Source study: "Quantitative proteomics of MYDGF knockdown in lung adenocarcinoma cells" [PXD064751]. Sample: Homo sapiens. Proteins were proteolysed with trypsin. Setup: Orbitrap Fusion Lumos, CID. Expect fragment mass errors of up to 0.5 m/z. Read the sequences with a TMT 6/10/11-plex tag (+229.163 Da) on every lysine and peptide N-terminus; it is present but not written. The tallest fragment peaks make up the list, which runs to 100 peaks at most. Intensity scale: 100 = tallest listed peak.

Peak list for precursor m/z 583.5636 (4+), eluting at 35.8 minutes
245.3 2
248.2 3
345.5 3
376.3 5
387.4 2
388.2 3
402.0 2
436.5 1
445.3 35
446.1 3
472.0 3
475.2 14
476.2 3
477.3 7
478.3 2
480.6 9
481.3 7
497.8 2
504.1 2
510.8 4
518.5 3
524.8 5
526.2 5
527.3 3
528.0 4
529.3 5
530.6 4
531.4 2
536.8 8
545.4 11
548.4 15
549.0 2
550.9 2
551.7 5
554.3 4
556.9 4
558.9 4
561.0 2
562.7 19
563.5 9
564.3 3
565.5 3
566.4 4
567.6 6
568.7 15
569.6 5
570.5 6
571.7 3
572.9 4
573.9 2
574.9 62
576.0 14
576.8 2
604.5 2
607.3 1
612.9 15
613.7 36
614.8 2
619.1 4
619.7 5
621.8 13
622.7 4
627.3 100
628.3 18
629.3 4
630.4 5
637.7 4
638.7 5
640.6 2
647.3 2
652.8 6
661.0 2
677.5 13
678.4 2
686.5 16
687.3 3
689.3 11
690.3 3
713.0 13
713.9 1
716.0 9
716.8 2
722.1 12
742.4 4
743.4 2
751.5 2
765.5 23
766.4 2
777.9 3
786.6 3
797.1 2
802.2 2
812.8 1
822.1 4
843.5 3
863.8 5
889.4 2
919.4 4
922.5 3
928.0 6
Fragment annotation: y1+ +K (376.3); y2+ +T (477.3); y10++ (686.5); y11++ +A (722.1); y13+++ +NM(ox) (568.7); b3+ +VEA (529.3); b5+ +VN (742.4); b6++ +M(ox) (445.3); b8++ +AE (545.4); y4-H2O+ (689.3); y9-H2O++ (612.9); y10-H2O++ (677.5); y11-H2O++ (713.0); y6++ or b7++ (480.6); y2+ 13C (478.3); y4-H2O+ 13C (690.3); b5+ 13C (743.4)
Call: VEAVNM(ox)AEGIIHDTETK
Match probability: 0.99
Modified residues: oxidation on M6
Elemental formula: C94[13C]8H169N23[15N]2O34S
Calculated monoisotopic mass: 2330.2194 Da
Share of listed intensity explained: 24%
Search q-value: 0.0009
Species: Homo sapiens